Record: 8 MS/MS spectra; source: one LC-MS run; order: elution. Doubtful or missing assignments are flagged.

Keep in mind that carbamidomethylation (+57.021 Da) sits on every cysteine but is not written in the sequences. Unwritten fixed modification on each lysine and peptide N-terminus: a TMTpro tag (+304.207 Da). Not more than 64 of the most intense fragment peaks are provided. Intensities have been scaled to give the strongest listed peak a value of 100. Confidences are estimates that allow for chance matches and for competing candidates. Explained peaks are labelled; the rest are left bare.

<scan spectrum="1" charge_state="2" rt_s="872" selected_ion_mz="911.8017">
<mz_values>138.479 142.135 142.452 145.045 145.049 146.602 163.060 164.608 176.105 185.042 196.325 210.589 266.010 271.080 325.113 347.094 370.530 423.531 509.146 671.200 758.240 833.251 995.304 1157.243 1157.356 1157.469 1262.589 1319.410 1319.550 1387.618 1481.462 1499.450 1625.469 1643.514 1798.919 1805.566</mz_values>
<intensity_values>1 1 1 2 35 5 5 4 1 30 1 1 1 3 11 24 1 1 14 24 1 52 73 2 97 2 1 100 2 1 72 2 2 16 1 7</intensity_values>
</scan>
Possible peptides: none found

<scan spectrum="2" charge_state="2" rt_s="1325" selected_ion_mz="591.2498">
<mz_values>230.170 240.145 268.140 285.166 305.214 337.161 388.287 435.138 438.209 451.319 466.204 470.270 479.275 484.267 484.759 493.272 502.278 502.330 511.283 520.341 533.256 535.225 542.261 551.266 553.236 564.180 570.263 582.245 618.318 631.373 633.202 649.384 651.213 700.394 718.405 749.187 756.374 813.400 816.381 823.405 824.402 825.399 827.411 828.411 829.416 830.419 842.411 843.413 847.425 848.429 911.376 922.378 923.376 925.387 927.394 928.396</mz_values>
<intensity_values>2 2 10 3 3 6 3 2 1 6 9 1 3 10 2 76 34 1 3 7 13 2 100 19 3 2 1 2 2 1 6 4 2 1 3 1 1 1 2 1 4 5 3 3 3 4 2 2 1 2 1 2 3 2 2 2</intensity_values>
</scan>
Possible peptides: no confident match

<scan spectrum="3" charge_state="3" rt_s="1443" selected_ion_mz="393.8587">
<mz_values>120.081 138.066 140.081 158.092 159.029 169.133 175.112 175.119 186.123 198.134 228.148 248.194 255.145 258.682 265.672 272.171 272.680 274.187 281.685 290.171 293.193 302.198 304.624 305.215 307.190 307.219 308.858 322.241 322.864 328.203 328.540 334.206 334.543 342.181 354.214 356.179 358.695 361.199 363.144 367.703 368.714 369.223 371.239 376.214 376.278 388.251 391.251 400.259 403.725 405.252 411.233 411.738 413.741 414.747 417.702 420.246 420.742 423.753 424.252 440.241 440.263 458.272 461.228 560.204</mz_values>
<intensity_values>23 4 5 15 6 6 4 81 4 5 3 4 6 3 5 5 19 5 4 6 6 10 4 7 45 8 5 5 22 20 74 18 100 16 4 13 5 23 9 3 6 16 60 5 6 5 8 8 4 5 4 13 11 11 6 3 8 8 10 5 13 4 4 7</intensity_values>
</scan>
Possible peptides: no confident match

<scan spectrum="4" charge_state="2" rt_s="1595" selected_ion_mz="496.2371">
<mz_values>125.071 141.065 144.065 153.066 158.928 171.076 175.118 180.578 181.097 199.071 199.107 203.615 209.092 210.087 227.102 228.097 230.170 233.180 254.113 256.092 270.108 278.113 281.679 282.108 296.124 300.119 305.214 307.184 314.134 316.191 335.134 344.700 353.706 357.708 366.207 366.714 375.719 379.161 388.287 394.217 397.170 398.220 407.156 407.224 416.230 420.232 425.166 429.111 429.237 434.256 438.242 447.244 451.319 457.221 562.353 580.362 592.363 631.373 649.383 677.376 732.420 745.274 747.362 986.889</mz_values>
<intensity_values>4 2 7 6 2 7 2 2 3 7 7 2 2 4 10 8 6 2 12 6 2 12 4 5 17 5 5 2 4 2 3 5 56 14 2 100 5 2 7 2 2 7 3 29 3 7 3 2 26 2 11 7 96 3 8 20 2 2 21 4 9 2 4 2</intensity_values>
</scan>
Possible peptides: no peptide assigned

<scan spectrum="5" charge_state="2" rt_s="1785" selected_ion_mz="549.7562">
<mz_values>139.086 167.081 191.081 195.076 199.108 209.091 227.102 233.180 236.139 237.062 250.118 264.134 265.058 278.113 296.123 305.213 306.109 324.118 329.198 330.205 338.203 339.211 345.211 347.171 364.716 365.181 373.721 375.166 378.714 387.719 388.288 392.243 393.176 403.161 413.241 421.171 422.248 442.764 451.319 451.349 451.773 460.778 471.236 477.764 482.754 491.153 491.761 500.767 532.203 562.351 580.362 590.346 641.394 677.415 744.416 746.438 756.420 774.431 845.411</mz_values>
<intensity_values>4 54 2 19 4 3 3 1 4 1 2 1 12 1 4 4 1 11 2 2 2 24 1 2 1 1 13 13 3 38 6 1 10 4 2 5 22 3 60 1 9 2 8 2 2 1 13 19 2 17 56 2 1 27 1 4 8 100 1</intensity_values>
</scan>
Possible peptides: unidentified

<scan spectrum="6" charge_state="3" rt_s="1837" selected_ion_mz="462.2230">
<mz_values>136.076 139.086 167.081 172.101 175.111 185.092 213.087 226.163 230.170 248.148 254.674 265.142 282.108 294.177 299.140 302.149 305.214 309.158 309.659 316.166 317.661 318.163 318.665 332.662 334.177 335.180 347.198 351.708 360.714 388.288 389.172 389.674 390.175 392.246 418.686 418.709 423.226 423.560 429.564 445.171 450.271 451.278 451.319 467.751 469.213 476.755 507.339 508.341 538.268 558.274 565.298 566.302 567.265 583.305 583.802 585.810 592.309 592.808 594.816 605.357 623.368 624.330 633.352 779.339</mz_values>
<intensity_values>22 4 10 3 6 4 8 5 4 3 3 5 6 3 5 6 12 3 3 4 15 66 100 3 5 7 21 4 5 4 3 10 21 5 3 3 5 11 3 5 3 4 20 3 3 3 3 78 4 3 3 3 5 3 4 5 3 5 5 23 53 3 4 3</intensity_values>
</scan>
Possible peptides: unidentified

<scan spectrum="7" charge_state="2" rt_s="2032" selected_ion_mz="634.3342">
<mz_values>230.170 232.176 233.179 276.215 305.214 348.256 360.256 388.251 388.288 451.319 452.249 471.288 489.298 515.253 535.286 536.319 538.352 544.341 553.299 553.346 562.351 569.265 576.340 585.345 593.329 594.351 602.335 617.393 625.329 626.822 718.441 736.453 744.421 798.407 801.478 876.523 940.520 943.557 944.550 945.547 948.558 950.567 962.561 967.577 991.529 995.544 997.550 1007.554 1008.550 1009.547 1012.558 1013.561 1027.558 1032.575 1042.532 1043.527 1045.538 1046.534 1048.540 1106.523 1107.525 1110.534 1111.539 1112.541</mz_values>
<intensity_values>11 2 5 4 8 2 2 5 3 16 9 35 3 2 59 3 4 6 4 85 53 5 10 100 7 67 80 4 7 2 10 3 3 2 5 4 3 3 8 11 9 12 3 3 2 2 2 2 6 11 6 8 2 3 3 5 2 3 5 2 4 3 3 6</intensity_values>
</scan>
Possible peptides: not identified

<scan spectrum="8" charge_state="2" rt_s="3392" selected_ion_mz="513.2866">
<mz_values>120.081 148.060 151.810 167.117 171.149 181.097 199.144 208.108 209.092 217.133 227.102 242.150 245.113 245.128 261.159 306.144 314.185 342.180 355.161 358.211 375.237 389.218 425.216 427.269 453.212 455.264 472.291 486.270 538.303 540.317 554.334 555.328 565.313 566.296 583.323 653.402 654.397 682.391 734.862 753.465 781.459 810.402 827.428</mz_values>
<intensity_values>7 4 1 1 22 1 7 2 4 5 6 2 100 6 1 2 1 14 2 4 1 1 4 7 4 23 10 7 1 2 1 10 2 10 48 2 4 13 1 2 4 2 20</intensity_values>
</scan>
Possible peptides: no reliable match

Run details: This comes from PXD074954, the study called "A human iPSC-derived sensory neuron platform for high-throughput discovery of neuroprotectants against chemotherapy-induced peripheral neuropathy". Species: Homo sapiens. The study builds a human iPSC-derived sensory neuron model of paclitaxel-induced axon degeneration and screens kinase inhibitors for neuroprotection, identifying STE20 kinases (MAP4K4, MINK1, TNIK) as targets. This dataset holds the 24 high-pH reversed-phase fractions of one TMTpro 18plex phosphoproteome multiplex, in which the compared conditions are mixed within each run. SDS lysis, reduction/alkylation, methanol/chloroform precipitation, Lys-C/trypsin digestion, Fe-NTA phosphopeptide enrichment, TMTpro 18plex labelling, high-pH reversed-phase fractionation into 24 fractions, LC-MS/MS on Orbitrap Ascend. Recorded for this sample: run type: fraction series; extract: Fe-NTA phosphopeptide enrichment; fraction: 18. The proteins were cleaved with trypsin. MS2 spectra: HCD, acquired on Orbitrap Ascend.